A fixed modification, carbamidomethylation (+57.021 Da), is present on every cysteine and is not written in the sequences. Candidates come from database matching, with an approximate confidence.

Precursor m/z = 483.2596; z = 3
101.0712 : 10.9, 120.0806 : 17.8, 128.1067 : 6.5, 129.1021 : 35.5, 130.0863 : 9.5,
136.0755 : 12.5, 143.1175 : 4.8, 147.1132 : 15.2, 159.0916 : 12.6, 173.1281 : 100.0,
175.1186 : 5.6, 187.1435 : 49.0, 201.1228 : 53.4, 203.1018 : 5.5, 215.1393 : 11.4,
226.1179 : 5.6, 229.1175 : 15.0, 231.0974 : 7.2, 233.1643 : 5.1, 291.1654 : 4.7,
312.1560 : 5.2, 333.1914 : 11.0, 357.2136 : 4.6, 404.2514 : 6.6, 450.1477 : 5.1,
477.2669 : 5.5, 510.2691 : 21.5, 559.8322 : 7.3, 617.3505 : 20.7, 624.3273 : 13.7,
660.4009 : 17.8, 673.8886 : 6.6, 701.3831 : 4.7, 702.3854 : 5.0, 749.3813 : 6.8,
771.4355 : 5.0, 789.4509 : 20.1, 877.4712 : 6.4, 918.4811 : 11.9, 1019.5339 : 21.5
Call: TVDITEEGAKLSGK
Match probability: 99%
PTMs: none
Elemental formula: C61H106N16O24
Theoretical neutral mass: 1446.7566 Da
Bond coverage: 8 of 13
Protein match: Germination protease (gpr, A0ABM5LZ34)
Location: 52-65
Order taken from the database: T1-V2, D3-I4, G8-K10, S12-G13
Marked peaks:
129.1021 y1-H2O
130.0863 y1-NH3
147.1132 y1
173.1281 a2
187.1435 int. IT-CO
201.1228 b2
203.1018 int. TE-CO
215.1393 int. IT
229.1175 int. DI
231.0974 int. TE
291.1654 y3
404.2514 y4
510.2691 y10^2
624.3273 y12^2
660.4009 y7
771.4355 y8-H2O
789.4509 y8
918.4811 y9
1019.5339 y10

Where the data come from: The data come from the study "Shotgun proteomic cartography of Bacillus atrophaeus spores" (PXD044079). The specimen is from Bacillus atrophaeus ATCC 9372. Experimental condition: strain: ATCC 9372; material: spores; extract: SDS-PAGE single band, trypsin digest. The protease used was trypsin. For these measurements the instrument was Q Exactive HF.